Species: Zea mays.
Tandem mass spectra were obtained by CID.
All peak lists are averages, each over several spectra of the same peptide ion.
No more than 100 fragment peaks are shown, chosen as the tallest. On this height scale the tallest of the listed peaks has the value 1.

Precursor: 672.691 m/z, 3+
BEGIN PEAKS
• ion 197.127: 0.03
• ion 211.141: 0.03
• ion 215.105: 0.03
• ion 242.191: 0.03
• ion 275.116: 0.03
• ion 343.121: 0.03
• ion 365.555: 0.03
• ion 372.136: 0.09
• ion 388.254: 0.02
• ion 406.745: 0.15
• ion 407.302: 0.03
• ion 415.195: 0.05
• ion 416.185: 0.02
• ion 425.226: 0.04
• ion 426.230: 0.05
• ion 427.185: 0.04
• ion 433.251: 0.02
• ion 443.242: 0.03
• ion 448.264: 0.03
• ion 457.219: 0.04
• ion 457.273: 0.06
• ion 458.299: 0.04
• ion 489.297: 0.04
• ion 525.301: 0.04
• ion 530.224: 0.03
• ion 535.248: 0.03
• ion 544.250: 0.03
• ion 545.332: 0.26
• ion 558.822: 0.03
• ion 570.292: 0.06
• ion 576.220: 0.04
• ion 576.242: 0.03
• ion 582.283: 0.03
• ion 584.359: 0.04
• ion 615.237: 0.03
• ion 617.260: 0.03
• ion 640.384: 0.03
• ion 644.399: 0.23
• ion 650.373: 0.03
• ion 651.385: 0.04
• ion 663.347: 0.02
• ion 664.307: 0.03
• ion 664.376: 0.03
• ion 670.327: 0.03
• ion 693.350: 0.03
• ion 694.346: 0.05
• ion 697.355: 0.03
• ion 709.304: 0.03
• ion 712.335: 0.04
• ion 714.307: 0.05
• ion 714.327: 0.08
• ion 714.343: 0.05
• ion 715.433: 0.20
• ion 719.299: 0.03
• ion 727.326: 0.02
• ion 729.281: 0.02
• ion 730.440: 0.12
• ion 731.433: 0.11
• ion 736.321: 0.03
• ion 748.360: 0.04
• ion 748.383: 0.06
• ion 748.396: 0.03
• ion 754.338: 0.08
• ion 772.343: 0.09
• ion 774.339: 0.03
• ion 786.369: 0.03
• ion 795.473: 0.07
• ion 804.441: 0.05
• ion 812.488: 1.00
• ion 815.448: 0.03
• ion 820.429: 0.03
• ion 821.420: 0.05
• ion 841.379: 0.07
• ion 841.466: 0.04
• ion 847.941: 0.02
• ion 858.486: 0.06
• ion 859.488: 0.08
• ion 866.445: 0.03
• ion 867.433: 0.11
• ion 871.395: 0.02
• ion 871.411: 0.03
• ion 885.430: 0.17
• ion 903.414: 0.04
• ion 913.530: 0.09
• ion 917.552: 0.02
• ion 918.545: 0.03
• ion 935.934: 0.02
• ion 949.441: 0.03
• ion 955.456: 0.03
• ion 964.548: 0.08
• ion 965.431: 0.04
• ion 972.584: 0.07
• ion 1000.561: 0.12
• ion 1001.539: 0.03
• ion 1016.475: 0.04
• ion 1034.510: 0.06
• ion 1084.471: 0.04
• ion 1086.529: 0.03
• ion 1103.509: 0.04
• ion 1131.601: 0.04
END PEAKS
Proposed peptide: VWVGQN[+0.9840]SLMSTPAVSAVIR (0.95)
Modified residues: deamidation on N6 | Explained intensity: 46% | Bonds covered: 10 of 18 | Stretches of unproven order: V1-Q5, N6-S7, A16-R19
Fragment ions:
  406.745 y8^2+
  426.230 internal-PAVSA
  448.264 y9-H2O^2+
  457.273 y9^2+
  458.299 y4
  525.301 internal-PAVSAV
  545.332 y5
  570.292 b5
  644.399 y6
  715.433 y7
  754.338 b7-H2O
  772.343 b7
  812.488 y8
  885.430 b8
  913.530 y9
  1000.561 y10
  1016.475 b9
  1103.509 b10
  1131.601 y11